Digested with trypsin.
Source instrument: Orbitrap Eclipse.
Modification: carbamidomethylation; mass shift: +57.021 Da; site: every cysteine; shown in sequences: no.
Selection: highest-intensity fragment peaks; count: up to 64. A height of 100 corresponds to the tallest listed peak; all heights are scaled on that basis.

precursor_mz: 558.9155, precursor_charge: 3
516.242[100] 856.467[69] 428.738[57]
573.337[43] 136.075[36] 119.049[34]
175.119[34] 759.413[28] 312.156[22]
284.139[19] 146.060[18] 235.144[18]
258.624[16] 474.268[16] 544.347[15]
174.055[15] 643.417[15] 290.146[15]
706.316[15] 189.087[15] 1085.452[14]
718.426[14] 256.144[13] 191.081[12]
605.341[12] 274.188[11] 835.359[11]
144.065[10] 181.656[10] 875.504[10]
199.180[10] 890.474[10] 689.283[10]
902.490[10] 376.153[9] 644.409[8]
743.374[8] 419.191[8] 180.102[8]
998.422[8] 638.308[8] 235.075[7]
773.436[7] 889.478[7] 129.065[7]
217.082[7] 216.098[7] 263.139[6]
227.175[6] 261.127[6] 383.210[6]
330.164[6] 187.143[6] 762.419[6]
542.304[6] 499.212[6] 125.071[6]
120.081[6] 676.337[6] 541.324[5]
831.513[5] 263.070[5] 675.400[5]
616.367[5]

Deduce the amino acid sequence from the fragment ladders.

Precursor at m/z 558.9155 and 3+, hence neutral mass 1673.725 Da.

Reading the y ions from the C-terminus, with water plus a proton (19.018) as the start:
y1 175.119: +156.101 = R
y2 290.146: +115.027 = D
y3 419.191: +129.045 = E
y4 516.242: +97.051 = P
y5 706.316: +190.074 = W(+3.99)
y6 835.359: +129.043 = E
y7 998.422: +163.063 = Y
y8 1085.452: +87.030 = S
Gap from the last y ion to MH+: 589.28 = residues left unassigned

b series, reading in from the N-terminus, initial value a proton (1.007):
b2 217.082: +216.075 = a gap (could be D + T, or E + S, in either order)
b3 330.164: +113.082 = L/I

Between the cleavages of b 330.164 and y 1085.452, by the precursor mass: 260.12 = a gap (could be L/I + M(+15.99), or P + Y, in either order)

Partial sequence: <gap 216.075>L<gap 260.12>SYEW[Trp->Kynurenin]PEDR. Leu and Ile weigh the same, so both are written L.

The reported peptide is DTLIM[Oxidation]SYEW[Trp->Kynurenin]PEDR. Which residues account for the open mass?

DT weighs 216.075, for the gap of 216.075.
IM[Oxidation] weighs 260.119, for the gap of 260.12.
Total: 1673.724 Da calculated, 1673.725 Da from the precursor.

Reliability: 0.90
Interpreted peaks: 175.119 [y1+] | 290.146 [y2+] | 419.191 [y3+] | 516.242 [y4+] | 258.624 [y4++] | 706.316 [y5+] | 835.359 [y6+] | 998.422 [y7+] | 1085.452 [y8+] | 217.082 [b2+] | 330.164 [b3+] | 499.212 [y4-NH3+] | 689.283 [y5-NH3+] | 312.156 [b3-H2O+] | 189.087 [a2+] | 136.075 [imm(Y)]